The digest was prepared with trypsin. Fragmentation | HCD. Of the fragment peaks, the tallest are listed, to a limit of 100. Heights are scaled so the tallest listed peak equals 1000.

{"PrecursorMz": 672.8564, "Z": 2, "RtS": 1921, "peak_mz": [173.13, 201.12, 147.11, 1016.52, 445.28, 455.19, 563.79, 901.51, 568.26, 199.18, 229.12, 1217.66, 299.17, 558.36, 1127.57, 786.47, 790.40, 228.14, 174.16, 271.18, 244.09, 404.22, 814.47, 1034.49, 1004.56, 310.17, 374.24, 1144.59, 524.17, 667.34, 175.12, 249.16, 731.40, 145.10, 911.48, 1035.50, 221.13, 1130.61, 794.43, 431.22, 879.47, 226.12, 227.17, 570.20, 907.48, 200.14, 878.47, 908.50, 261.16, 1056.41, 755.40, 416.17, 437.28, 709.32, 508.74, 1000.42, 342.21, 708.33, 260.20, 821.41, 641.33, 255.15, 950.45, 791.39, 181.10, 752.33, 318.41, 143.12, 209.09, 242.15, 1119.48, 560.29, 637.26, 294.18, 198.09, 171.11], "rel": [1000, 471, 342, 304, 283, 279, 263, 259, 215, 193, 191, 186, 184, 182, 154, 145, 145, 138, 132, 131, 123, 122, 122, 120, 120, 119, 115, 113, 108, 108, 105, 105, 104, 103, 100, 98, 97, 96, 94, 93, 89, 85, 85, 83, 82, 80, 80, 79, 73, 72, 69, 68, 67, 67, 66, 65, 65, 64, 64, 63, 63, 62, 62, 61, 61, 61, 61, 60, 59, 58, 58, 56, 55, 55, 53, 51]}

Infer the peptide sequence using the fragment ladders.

Precursor at m/z 672.8564 and 2+, hence neutral mass 1343.698 Da.

For the y series, read from the C-terminus and start from water plus a proton (19.018):
y1 147.11: +128.09 = K
y2 260.20: +113.09 = L/I
y3 374.24: +114.04 = N
y4 445.28: +71.04 = A
y5 558.36: +113.08 = L/I
y7 786.47: +228.11 = a gap that could be D + L/I, or E + V, or M + P
y8 901.51: +115.04 = D
y9 1016.52: +115.01 = D
y10 1144.59: +128.07 = Q
How far from the last y ion to MH+? 200.12 = a gap that could be L/I + S, or T + V

Reading, N- to C-terminus: {200.12}QDD{228.11}LANLK (unresolved stretches are given as masses). Read L as L or I.

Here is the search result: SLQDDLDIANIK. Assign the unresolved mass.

The gap of 200.12 is SL, calculated 200.116.
The gap of 228.11 is LD, calculated 228.111.
Peptide mass: 1343.693 Da (calculated).

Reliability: firm
Ion assignments:
y1 147.11
y2 260.20
y3 374.24
y4 445.28
y5 558.36
y7 786.47
y8 901.51
y9 1016.52
y10 1144.59
b2 201.12
y10-NH3 1127.57
y10-H2O^2 563.79
a2 173.13
int IAN 299.17